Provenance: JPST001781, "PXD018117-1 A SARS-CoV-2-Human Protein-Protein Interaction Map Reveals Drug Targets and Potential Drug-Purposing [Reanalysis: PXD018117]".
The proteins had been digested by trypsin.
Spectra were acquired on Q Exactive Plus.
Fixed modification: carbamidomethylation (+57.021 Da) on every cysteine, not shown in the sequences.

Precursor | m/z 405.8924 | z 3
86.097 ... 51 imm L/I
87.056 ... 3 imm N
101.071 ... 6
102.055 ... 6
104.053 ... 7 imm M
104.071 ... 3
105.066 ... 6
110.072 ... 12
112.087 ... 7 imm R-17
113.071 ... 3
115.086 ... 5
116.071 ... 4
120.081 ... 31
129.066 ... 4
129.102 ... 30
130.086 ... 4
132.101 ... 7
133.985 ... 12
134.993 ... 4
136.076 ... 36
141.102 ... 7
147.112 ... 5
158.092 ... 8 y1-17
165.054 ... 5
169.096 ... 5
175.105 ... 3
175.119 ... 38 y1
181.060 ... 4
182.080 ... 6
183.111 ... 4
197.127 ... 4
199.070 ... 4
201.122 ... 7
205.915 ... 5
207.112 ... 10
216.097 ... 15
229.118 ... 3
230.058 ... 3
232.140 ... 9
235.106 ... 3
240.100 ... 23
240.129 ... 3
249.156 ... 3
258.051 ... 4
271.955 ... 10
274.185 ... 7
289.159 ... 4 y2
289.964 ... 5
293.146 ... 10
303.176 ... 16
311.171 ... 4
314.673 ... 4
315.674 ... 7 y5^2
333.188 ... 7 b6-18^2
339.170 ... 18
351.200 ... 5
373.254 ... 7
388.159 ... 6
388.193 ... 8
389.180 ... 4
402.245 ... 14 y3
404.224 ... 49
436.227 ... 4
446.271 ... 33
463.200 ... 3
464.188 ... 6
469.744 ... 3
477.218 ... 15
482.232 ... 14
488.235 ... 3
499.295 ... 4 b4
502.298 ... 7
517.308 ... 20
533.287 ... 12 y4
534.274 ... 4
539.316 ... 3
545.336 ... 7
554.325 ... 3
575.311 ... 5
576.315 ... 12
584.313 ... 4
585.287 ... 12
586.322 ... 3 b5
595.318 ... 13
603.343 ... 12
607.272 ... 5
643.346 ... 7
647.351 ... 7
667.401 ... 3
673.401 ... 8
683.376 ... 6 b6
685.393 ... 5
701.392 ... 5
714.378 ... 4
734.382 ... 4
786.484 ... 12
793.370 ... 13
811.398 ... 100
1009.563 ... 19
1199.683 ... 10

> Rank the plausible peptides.
KRVDSPMLNR (prob. 99%)
Likely co-fragmented peptide: FKKEPALTAGR (3+), giving y2 (232.140), y3 (303.176), y4 (404.224), y5 (517.308), y7 (685.393), b6 (701.392)